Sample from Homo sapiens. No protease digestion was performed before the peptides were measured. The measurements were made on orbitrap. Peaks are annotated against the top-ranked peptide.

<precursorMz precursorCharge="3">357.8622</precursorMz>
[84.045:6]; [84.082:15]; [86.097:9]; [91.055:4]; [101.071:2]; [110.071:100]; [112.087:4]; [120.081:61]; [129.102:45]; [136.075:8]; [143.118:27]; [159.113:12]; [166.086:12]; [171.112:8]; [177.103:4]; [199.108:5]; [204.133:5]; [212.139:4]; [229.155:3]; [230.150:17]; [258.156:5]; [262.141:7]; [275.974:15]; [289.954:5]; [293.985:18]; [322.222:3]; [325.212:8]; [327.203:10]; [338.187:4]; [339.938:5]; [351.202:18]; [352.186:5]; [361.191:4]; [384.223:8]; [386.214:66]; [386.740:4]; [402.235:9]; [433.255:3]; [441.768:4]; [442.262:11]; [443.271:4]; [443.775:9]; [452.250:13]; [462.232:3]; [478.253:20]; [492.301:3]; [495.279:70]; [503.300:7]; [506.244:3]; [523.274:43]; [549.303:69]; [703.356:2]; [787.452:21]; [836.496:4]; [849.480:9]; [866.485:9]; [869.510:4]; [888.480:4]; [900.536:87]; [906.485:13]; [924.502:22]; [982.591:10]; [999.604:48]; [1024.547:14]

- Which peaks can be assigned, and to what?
  110.071 [immonium H] | 495.279 [a4] | 549.303 [y5] | 386.214 [b3] | 120.081 [immonium F] | 523.274 [b4] | 351.202 [y3] | 230.150 [int. TK] | 84.082 [immonium K-NH3] | 906.485 [b8] | 452.250 [y4] | 166.086 [y1] | 327.203 [int. PTK] | 171.112 [int. PT-CO] | 384.223 [int. PTKG] | 262.141 [b4^2] | 84.045 [immonium Q-NH3] | 258.156 [b2] | 352.186 [precursor-NH3^3] | 199.108 [int. PT] | 888.480 [b8-H2O] | 361.191 [b6^2] | 212.139 [int. TK-H2O] | 112.087 [immonium R-NH3] | 506.244 [b4-NH3] | 101.071 [immonium Q] | 703.356 [b6-H2O]

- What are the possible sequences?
  RTQHPTKGF
Conf.: 0.99

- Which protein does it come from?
  Dynein axonemal assembly factor 10 (DNAAF10, Q96MX6), residues 242 to 250.

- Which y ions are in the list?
  y1, y3, y4 and y5.

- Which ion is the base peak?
  m/z 110.071 is labelled immonium H, which refers to the immonium ion of histidine.